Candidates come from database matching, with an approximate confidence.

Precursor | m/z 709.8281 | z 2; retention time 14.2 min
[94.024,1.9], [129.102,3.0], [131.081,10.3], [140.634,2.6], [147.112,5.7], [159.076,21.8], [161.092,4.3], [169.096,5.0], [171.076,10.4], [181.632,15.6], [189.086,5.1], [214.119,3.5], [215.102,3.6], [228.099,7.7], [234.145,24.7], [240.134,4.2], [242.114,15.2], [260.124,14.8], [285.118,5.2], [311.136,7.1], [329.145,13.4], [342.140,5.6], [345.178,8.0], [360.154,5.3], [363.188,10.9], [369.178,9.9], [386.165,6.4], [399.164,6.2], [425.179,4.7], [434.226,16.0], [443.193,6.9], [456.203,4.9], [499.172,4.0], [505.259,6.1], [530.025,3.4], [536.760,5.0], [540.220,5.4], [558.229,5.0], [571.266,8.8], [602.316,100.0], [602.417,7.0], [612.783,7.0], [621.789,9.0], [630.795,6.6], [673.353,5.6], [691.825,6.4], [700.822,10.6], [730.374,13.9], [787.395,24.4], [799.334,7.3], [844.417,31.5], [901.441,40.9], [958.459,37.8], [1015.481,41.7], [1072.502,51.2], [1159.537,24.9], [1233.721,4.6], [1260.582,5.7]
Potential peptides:
  SATSGGGGGGGAPAAESK, firm, 99%
Modifications: none
Formula: C55H91N19O25
Intensity explained: 84%
Cleavages seen: 16 of 17
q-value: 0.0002
Neutral mass: 1417.642 Da
Cleavage: one end was not made by the enzyme
Assigned peaks:
ion	m/z
y1-H2O+	129.10
a2+	131.08
y1+	147.11
b2+	159.08
int. TS-CO	161.09
int. AP	169.10
int. TS-H2O	171.08
int. TS	189.09
y2+	234.15
int. APA	240.13
b3-H2O+	242.11
b3+	260.12
b4-H2O+	329.15
y3-H2O+	345.18
y3+	363.19
int. PAAE	369.18
b5-H2O+	386.17
y4+	434.23
b6-H2O+	443.19
y5+	505.26
y14++	536.76
y15-H2O++	571.27
y6+	602.32
y16-H2O++	621.79
y16++	630.80
y7+	673.35
precursor-H2O++	700.82
y8+	730.37
y9+	787.40
b12-H2O+	799.33
y10+	844.42
y11+	901.44
y12+	958.46
y13+	1015.48
y14+	1072.50
y15+	1159.54
y16+	1260.58

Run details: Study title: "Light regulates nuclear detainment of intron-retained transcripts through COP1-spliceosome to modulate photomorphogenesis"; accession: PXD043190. Origin (species): Arabidopsis thaliana. Conditions of this sample: genotype: DCS2 overexpression (YFP tag); treatment: immunoprecipitation bait DCS2 (YFP tag). Proteins were subjected to digestion with trypsin. Which instrument and fragmentation? Orbitrap Fusion and HCD.